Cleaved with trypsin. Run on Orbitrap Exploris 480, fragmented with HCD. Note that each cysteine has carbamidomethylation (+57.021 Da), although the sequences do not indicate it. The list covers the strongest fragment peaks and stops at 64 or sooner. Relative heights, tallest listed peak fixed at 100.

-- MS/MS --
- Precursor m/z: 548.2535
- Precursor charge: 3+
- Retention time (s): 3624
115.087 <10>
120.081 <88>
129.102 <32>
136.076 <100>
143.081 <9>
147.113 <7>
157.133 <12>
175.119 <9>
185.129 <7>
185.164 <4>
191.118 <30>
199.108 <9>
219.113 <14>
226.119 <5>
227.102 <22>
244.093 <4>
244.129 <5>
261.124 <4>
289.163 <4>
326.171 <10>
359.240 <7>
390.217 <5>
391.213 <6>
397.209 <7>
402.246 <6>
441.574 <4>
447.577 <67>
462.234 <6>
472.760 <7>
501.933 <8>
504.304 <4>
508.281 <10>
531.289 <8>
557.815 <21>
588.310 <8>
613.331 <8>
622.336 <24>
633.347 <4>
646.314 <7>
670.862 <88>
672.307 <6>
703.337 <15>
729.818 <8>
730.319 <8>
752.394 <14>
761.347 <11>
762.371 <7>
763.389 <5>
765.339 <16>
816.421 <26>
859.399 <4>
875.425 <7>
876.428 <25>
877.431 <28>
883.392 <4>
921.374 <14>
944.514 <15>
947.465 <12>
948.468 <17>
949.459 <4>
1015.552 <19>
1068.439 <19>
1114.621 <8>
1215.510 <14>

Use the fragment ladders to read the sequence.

The precursor appears at m/z 548.2535 with charge 3+; its neutral mass is 1641.739 Da.

The y-ion series, read from the C-terminus, with a start of 19.018 (water plus a proton):
y1 175.119: +156.101 = R
y2 289.163: +114.044 = N
y3 402.246: +113.083 = L/I
y4 531.289: +129.043 = E
y5 646.314: +115.025 = D
y6 761.347: +115.033 = D
y7 921.374: +160.027 = C(+57.02)
y8 1068.439: +147.065 = F
y9 1215.510: +147.071 = F
Step from the final y ion to the whole peptide (MH+): 427.24 = an open gap

Sequence with mass gaps: [427.24]FFCDDELNR. Read L as L or I.

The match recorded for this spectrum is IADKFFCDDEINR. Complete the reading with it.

427.24 Da is IADK, whose residues add up to 427.243.
Total: 1641.746 Da calculated, 1641.739 Da from the precursor.

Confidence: confident
Explained peaks: F immonium at 120.081, y8+ at 1068.439, y12++ at 765.339, y7+ at 921.374, y9+ at 1215.510, a2+ at 157.133, y6+ at 761.347, y1+ at 175.119, y11++ iso1 at 730.319, y11++ at 729.818, y4+ at 531.289, y5+ at 646.314, b2+ at 185.129, y3+ at 402.246, y10++ at 672.307, int ADKF at 462.234, y2+ at 289.163